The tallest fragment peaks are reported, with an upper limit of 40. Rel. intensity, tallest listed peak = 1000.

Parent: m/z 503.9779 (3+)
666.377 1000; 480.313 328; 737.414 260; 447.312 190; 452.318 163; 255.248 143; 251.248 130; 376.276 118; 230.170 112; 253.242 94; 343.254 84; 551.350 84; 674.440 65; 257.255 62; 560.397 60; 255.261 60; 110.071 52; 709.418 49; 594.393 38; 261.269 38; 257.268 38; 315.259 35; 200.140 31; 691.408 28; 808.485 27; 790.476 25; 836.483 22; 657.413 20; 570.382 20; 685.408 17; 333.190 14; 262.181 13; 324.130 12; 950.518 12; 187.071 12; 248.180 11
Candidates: {"[TMT6plex]-LHADAVNLAK[TMT6plex]": "99%"}
Elemental formula: C62[13C]8H118N16[15N]2O18
Bonds covered: 9 of 9
Neutral mass: 1508.912 Da
Residues whose order the peaks leave open: none
Identified fragments: 666.377 (b4), 480.313 (b2), 737.414 (b5), 447.312 (y2), 452.318 (a2), 376.276 (y1), 230.170 (whole tag), 343.254 (b1), 551.350 (b3), 674.440 (y4), 560.397 (y3), 110.071 (imm H), 709.418 (a5), 315.259 (a1), 808.485 (a6), 836.483 (b6), 657.413 (y4-17), 324.130 (internal HAD), 950.518 (b7), 187.071 (internal AD)

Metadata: Source organism: Cyprinodon variegatus. Conditions of this sample: run type: fraction series; material: liver; sex: male; TMT mix: 5 ethinyl estradiol 100 ng/L pools and 5 solvent control (DMSO) pools; time: 7 days exposure. enzyme=trypsin. Which instrument? LTQ Orbitrap Elite.